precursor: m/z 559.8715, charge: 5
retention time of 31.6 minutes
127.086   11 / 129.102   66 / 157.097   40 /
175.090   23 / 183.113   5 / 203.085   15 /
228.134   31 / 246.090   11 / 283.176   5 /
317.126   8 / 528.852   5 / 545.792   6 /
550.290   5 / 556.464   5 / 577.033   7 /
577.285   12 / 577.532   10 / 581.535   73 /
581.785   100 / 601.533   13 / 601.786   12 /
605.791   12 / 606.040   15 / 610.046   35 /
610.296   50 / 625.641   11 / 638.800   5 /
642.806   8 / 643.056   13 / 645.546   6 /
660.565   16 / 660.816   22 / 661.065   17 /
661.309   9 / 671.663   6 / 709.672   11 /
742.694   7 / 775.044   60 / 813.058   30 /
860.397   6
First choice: GVAMNPVDHPHGGGNHQHVGHSTTVPR
Estimated confidence: 90%
Modified residues: none | Calculated monoisotopic mass: 2794.3219 Da | Matched intensity: 34% | Cleavages seen: 8 of 26 | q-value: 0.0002 | From protein: Large ribosomal subunit protein uL2C (rpl803, P0CT72) | Order not shown by the fragments: G1-V2, D8-H9, P10-Q17, H18-R27
Ion assignments: a2 = 129.102, b2 = 157.097, b3 = 228.134, int(AMN) = 317.126, y10++ = 545.792, p-NH3^5 = 556.464, y18+++ = 625.641, y20+++ = 709.672, y21+++ = 742.694, y22+++ = 775.044, y23+++ = 813.058

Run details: The sample was prepared from Schizosaccharomyces pombe. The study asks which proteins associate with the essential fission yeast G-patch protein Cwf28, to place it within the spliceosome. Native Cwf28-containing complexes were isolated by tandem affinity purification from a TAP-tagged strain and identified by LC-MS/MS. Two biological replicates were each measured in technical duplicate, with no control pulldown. The peptides come from proteins digested with trypsin. Fragmentation by HCD; spectra measured on LTQ Orbitrap Elite.